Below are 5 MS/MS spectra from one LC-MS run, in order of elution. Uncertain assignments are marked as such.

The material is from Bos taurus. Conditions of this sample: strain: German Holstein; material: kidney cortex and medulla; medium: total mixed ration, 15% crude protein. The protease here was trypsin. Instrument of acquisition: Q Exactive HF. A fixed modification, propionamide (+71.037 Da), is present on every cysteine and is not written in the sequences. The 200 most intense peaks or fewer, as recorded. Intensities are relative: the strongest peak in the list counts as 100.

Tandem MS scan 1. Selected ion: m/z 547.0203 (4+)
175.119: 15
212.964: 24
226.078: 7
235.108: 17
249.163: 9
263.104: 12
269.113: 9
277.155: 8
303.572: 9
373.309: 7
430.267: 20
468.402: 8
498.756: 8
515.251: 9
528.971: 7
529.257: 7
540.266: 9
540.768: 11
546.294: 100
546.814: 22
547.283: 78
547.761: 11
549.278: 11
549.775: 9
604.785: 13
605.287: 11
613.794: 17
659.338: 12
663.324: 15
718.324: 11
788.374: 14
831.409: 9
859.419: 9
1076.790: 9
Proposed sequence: KAVSMHEVNTEVAENDPVSK via the M+1 peak 90%
Mods: none; Share of listed intensity explained: 29%
Identified fragments:
  430.267 y4
  659.338 y6
  788.374 y7
  859.419 y8
  498.756 b9^2
  549.278 b10^2
  613.794 b11^2
  663.324 b12^2
  540.266 b10-H2O^2
  540.768 b10-NH3^2
  604.785 b11-H2O^2
  549.775 b10^2 iso1
  605.287 b11-H2O^2 iso1

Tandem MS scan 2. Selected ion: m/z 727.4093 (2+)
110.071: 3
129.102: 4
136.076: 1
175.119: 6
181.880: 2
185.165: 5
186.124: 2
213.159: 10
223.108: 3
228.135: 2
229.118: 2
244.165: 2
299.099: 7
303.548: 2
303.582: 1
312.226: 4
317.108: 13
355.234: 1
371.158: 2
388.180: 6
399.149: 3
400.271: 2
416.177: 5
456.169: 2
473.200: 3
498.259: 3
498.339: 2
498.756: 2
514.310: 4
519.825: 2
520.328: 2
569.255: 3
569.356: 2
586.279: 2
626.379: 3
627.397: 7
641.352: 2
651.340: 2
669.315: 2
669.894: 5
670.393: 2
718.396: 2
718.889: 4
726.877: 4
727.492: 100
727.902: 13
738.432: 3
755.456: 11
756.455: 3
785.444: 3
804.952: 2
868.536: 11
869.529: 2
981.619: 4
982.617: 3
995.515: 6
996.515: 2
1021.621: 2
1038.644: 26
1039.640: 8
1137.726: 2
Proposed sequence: N(deam)SNVGLIQLNRPK 99%
Mods: deamidation on N1; Precursor error: -0.6 ppm; Share of listed intensity explained: 46%
Identified fragments:
  244.165 y2
  400.271 y3
  514.310 y4
  627.397 y5
  755.456 y6
  868.536 y7
  981.619 y8
  1038.644 y9
  519.825 y9^2
  1137.726 y10
  569.356 y10^2
  626.379 y11^2
  669.894 y12^2
  317.108 b3
  416.177 b4
  473.200 b5
  586.279 b6
  129.102 y1-H2O
  738.432 y6-NH3
  1021.621 y9-NH3
  299.099 b3-H2O
  399.149 b4-NH3
  456.169 b5-NH3
  569.255 b6-NH3
  388.180 a4
  718.396 prec-H2O^2
  718.889 prec-NH3^2
  228.135 LN internal
  355.234 LIQ internal
  520.328 y9^2 iso1
  670.393 y12^2 iso1
  756.455 y6 iso1
  982.617 y8 iso1
  1039.640 y9 iso1

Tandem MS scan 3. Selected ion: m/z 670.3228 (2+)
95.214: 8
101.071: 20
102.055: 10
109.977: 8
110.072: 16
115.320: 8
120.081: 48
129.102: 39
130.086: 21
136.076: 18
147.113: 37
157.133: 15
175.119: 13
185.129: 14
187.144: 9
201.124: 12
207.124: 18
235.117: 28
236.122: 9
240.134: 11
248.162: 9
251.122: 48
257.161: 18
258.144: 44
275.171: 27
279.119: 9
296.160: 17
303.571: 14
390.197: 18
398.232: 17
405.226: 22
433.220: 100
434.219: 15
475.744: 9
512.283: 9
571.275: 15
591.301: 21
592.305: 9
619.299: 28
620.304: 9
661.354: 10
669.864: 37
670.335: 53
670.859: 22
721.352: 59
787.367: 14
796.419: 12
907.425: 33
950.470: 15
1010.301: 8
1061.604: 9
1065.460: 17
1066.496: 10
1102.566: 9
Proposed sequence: (fo)-GLPHWPAYDQK 85%
Mods: formylation on the N-terminus; Precursor error: -3.5 ppm; Share of listed intensity explained: 57%
Identified fragments:
  147.113 y1
  275.171 y2
  390.197 y3
  721.352 y6
  907.425 y7
  571.275 y9^2
  296.160 b3
  433.220 b4
  619.299 b5
  129.102 y1-H2O
  130.086 y1-NH3
  257.161 y2-H2O
  258.144 y2-NH3
  405.226 a4
  591.301 a5
  207.124 PH-CO internal
  235.117 PH internal
  101.071 imm(Q)
  110.072 imm(H)
  136.076 imm(Y)
  236.122 PH internal iso1
  434.219 b4 iso1
  592.305 a5 iso1
  620.304 b5 iso1

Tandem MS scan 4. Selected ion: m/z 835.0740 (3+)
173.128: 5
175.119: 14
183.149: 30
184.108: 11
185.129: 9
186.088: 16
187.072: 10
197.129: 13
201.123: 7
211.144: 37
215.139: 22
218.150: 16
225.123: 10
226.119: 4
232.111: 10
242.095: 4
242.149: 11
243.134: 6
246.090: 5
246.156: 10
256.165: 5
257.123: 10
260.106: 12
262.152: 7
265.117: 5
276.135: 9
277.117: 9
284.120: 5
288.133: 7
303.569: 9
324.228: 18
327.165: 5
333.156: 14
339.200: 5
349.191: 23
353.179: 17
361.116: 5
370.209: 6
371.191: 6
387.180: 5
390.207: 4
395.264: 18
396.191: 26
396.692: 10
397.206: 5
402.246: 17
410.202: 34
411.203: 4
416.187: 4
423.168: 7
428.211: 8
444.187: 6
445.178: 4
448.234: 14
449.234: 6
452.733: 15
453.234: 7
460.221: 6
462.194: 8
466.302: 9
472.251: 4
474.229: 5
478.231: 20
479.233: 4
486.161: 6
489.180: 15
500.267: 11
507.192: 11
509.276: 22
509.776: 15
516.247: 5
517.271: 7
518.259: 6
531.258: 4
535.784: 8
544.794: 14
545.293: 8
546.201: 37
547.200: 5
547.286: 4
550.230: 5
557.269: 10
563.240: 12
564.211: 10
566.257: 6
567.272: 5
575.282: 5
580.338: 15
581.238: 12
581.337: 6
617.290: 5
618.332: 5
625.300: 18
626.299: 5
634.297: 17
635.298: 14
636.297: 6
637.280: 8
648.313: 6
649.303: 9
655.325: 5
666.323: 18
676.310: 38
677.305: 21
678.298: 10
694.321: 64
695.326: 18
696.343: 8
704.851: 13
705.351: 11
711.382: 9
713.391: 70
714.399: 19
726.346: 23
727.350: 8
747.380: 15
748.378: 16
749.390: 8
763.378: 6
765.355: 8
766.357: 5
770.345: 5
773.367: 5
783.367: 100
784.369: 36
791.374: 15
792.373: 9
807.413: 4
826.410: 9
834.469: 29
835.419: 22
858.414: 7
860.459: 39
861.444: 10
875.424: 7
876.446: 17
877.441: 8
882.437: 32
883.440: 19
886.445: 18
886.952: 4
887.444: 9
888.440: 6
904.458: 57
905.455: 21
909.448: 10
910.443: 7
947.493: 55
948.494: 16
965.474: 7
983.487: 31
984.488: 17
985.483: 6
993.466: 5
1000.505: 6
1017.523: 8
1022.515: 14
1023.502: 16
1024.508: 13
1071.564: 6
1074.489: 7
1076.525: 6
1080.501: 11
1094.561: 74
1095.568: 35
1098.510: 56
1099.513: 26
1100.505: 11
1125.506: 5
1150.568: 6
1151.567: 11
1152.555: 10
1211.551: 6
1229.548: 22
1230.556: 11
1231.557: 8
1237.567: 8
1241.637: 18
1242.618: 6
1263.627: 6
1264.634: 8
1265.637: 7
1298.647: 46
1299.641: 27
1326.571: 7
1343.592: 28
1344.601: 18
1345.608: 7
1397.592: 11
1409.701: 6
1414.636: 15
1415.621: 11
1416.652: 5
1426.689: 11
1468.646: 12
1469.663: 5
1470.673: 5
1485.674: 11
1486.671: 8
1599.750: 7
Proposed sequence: QMYTGIPIIAANMDTVGTFEMAK via the M+1 peak 99%
Mods: none; Share of listed intensity explained: 40%
Identified fragments:
  218.150 y2
  349.191 y3
  478.231 y4
  625.300 y5
  726.346 y6
  783.367 y7
  882.437 y8
  983.487 y9
  1098.510 y10
  1229.548 y11
  1343.592 y12
  1414.636 y13
  1485.674 y14
  748.378 y21^3
  260.106 b2
  423.168 b3
  581.238 b5
  694.321 b6
  791.374 b7
  904.458 b8
  201.123 y2-NH3
  460.221 y4-H2O
  765.355 y7-H2O
  965.474 y9-H2O
  1080.501 y10-H2O
  1211.551 y11-H2O
  1326.571 y12-NH3
  1397.592 y13-NH3
  1468.646 y14-NH3
  242.095 b2-H2O
  507.192 b4-NH3
  564.211 b5-NH3
  676.310 b6-H2O
  773.367 b7-H2O
  886.445 b8-H2O
  232.111 a2
  666.323 a6
  763.378 a7
  256.165 IAA internal
  257.123 AAN internal
  324.228 IPI internal
  361.116 NMD internal
  370.209 IAAN internal
  395.264 PIIA internal
  466.302 PIIAA internal
  479.233 y4 iso1
  626.299 y5 iso1
  695.326 b6 iso1
  727.350 y6 iso1
  766.357 y7-H2O iso1
  784.369 y7 iso1
  792.373 b7 iso1
  883.440 y8 iso1
  887.444 b8-H2O iso1
  888.440 b8-H2O iso2
  905.455 b8 iso1
  984.488 y9 iso1
  985.483 y9 iso2
  1099.513 y10 iso1
  1230.556 y11 iso1
  1231.557 y11 iso2
  1344.601 y12 iso1
  1345.608 y12 iso2
  1486.671 y14 iso1

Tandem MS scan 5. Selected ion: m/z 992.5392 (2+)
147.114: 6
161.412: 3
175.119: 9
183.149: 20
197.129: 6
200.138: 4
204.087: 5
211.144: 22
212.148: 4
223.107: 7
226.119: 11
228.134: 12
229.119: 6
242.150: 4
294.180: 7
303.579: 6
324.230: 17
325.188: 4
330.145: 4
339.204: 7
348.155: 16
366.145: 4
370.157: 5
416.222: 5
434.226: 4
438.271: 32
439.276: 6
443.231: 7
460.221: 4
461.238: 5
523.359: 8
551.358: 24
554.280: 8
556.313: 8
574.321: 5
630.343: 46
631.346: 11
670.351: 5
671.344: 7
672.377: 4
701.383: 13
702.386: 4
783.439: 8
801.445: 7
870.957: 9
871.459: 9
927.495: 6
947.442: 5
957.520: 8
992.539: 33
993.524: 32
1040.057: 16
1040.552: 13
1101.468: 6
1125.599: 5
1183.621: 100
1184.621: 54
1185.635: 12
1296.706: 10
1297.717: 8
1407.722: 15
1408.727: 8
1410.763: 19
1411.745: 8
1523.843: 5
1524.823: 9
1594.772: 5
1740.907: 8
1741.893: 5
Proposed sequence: SYPILNIPEE(me)LAPVATDK 80%; alternatively SYPILNIPE(me)ELAPVATDK 10%
Identified fragments, taking the likeliest candidate:
  147.114 y1
  434.226 y4
  630.343 y6
  701.383 y7
  957.520 y9
  1183.621 y11
  1296.706 y12
  1410.763 y13
  1523.843 y14
  348.155 b3
  461.238 b4
  574.321 b5
  801.445 b7
  416.222 y4-H2O
  330.145 b3-H2O
  443.231 b4-H2O
  556.313 b5-H2O
  670.351 b6-H2O
  671.344 b6-NH3
  783.439 b7-H2O
  223.107 a2
  992.539 prec^2
  183.149 PI-CO internal
  197.129 PV internal
  200.138 LN-CO internal
  211.144 PI internal
  228.134 LN internal
  324.230 PIL internal
  325.188 NIP internal
  339.204 APVA internal
  438.271 PILN internal
  551.358 PILNI internal
  554.280 PEE(me)LA internal
  212.148 PI internal iso1
  439.276 PILN internal iso1
  631.346 y6 iso1
  702.386 y7 iso1
  1184.621 y11 iso1
  1297.717 y12 iso1